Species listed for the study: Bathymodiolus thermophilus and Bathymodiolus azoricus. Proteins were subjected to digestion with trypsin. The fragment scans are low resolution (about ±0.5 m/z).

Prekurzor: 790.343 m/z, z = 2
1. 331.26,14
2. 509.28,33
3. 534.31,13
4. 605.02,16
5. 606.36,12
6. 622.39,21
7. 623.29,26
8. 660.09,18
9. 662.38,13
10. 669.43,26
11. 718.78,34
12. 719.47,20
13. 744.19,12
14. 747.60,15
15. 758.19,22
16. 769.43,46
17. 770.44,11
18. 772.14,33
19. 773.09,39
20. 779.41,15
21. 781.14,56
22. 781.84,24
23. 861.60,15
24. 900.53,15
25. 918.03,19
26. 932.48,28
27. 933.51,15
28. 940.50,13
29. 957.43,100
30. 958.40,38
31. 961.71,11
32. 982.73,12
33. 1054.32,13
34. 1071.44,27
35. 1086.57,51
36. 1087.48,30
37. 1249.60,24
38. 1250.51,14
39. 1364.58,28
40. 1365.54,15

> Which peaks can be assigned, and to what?
ion	m/z
b3	331.26
y4	509.28
b5-NH3	606.36
y5	622.39
b5	623.29
y6	769.43
y6 iso1	770.44
precursor-H2O++	781.14
y7	900.53
y8-NH3	940.50
y8	957.43
b9	1071.44
y9	1086.57
y9 iso1	1087.48
y10	1249.60
y10 iso1	1250.51
y11	1364.58
y11 iso1	1365.54

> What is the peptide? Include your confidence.
TNDYEGMM[Oxidation]INFTK
ID confidence: probable
Other candidates: TNDYEGM[Oxidation]MINFTK (outside chance)
The peaks do not settle the modification site.

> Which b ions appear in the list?
b3, b5 and b9.

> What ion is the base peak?
The peak at m/z 957.43 belongs to y8, i.e. the last 8 residues (GMMINFTK), charge 1+.

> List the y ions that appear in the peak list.
y4, y5, y6, y7, y8, y9, y10 and y11.